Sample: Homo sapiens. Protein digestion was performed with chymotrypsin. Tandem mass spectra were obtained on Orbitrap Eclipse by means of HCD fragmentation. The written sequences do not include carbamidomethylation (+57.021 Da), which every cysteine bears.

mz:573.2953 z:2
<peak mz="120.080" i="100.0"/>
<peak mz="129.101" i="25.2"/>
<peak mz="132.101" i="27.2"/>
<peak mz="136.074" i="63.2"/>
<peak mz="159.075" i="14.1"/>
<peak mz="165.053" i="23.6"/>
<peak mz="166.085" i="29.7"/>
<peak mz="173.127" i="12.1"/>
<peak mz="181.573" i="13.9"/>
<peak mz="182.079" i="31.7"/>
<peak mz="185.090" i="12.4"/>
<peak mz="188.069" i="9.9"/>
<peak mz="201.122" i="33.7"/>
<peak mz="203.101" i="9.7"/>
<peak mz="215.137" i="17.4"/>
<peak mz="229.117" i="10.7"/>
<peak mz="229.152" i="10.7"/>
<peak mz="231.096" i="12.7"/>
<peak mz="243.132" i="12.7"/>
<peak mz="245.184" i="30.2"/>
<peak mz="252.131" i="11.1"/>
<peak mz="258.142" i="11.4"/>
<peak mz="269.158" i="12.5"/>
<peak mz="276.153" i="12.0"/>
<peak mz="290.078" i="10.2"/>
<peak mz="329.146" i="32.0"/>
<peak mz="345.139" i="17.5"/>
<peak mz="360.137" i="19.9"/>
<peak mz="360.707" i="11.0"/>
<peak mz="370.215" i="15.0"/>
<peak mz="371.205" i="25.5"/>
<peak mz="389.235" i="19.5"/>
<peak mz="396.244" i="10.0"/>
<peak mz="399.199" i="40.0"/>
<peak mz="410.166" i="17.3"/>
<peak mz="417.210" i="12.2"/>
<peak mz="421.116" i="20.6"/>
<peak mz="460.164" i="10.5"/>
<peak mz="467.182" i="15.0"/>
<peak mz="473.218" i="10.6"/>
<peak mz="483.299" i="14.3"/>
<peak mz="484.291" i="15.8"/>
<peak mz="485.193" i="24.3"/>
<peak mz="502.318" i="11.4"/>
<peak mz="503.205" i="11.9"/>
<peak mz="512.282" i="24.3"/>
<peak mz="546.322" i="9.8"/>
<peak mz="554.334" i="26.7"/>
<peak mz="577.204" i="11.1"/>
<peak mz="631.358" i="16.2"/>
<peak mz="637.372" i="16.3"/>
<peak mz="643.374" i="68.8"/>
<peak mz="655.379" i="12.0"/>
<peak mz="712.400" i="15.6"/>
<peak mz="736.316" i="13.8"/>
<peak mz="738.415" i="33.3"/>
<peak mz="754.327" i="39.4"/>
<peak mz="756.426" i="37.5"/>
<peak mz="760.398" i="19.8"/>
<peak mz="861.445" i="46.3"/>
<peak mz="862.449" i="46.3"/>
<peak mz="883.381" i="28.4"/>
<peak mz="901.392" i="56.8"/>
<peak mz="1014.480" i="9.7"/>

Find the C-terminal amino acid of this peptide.
It is leucine or isoleucine (L/I).

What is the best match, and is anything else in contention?
TGADGTPPGFLL, very strong, 99%

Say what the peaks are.
132.10	y1+
245.18	y2+
546.32	y5+
643.37	y6+
159.08	b2+
345.14	b4+
503.21	b6+
754.33	b9+
901.39	b10+
1014.48	b11+
485.19	b6-H2O+
736.32	b9-H2O+
883.38	b10-H2O+
252.13	int PPG
399.20	int PPGF
512.28	int PPGFL
120.08	immonium F